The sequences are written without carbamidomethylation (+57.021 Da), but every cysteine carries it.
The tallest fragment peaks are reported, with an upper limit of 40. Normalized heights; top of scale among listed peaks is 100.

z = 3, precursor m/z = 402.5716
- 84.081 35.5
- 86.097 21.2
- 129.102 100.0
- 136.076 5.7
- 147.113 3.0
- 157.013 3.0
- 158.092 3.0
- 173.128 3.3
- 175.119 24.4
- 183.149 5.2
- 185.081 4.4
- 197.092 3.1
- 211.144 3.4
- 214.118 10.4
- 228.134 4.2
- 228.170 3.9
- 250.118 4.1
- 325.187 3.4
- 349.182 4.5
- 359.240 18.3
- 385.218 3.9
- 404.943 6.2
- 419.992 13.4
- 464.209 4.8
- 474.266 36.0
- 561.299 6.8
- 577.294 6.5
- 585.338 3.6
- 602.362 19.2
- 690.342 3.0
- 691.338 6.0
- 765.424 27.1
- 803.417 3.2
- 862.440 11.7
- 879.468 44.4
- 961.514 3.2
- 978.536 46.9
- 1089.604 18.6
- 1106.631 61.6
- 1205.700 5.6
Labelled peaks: [(84.081, "immonium K-NH3"), (86.097, "immonium L/I"), (136.076, "immonium Y"), (158.092, "y1-NH3"), (175.119, "y1"), (211.144, "b2-NH3"), (214.118, "internal VN"), (228.170, "b2"), (359.240, "y3"), (474.266, "y4"), (585.338, "y5-NH3"), (602.362, "y5"), (765.424, "y6"), (862.440, "y7-NH3"), (879.468, "y7"), (961.514, "y8-NH3"), (978.536, "y8"), (1089.604, "y9-NH3"), (1106.631, "y9"), (1205.700, "precursor")]
Shortlist:
1. VKVNYKDALR (confidence 0.99)
Intensity explained: 68%
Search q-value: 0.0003
Species: Candidatus Nitrosocaldus
Order taken from the database: A8-L9

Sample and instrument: Biological source: Candidatus Nitrosocaldus cavascurensis. Conditions of this sample: material: cell membrane fraction; medium: freshwater medium with 1 mM ammonium chloride and 1 mM pyruvate; setting: bioreactor batch culture at 68 °C, pH 7.0; extract: n-dodecyl-beta-D-maltoside solubilized membrane proteins, blue-native PAGE gel bands. The digest was prepared with trypsin. MS/MS acquired on Q Exactive HF. Peaks come from MaxQuant's processed lists, in which most multiply charged fragments are given as 1+.